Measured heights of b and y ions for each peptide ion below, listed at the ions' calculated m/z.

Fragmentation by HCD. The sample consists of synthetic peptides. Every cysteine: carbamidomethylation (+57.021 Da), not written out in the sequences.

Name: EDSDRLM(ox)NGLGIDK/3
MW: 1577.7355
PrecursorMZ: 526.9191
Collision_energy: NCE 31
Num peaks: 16
147.113 36 y1
245.077 9 b2
262.140 49 y2
273.168 3 y5++
375.224 10 y3
432.245 100 y4
488.760 1 y9++
545.329 27 y5
566.811 13 y10++
602.351 29 y6
624.324 23 y11++
667.840 62 y12++
716.394 44 y7
725.354 26 y13++
863.429 6 y8
976.513 3 y9

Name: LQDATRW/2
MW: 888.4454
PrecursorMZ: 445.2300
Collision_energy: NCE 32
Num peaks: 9
205.097 14 y1
242.150 10 b2
267.145 1 y4++
357.177 3 b3
361.198 5 y2
533.283 31 y4
648.310 100 y5
685.363 2 b6
776.369 31 y6

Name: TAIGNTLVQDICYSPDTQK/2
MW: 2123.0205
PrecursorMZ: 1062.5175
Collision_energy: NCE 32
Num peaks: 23
147.113 4 y1
173.092 21 b2
275.171 6 y2
286.176 6 b3
343.198 3 b4
376.219 25 y3
457.241 6 b5
491.246 5 y4
558.288 6 b6
588.299 100 y5
671.372 4 b7
675.331 52 y6
770.441 4 b8
838.394 20 y7
998.425 35 y8
1013.526 4 b10
1111.509 24 y9
1226.536 30 y10
1354.594 33 y11
1453.663 34 y12
1566.747 12 y13
1667.795 6 y14
1838.859 3 y16

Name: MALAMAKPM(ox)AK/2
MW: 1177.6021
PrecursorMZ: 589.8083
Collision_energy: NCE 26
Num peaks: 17
147.113 21 y1
203.085 65 b2
218.150 4 y2
316.169 72 b3
387.206 33 b4
396.709 16 y7++
432.228 38 y8++
462.238 48 y4
488.770 100 y9++
518.247 10 b5
524.288 43 y10++
661.370 61 y6
792.411 82 y7
863.448 77 y8
961.467 10 b9
976.532 33 y9
1047.569 6 y10

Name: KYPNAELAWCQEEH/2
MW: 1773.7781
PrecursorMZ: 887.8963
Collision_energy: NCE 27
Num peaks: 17
156.077 17 y1
285.119 3 y2
292.166 5 b2
414.162 2 y3
542.221 1 y4
702.251 6 y5
703.341 2 b6
742.317 25 y12++
816.425 3 b7
823.849 10 y13++
887.462 100 b8
959.368 9 y7
1072.452 6 y8
1201.494 3 y9
1272.531 3 y10
1386.574 1 y11
1483.627 4 y12

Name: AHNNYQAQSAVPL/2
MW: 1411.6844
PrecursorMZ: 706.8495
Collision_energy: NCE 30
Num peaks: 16
209.103 2 b2
229.155 100 y2
323.146 1 b3
328.223 2 y3
364.659 1 b6++
400.178 3 b7++
437.189 2 b4
464.207 3 b8++
507.723 5 b9++
600.253 5 b5
728.311 9 b6
799.348 7 b7
927.407 5 b8
1014.439 3 b9
1085.476 12 b10
1184.544 18 b11

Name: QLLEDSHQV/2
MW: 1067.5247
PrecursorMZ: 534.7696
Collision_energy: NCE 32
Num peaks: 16
118.086 5 y1
242.150 35 b2
246.145 26 y2
355.234 15 b3
383.204 37 y3
412.201 13 b7++
414.198 9 y7++
470.236 50 y4
476.230 28 b8++
484.277 1 b4
585.263 81 y5
714.305 100 y6
823.394 6 b7
827.389 94 y7
940.473 10 y8
951.453 2 b8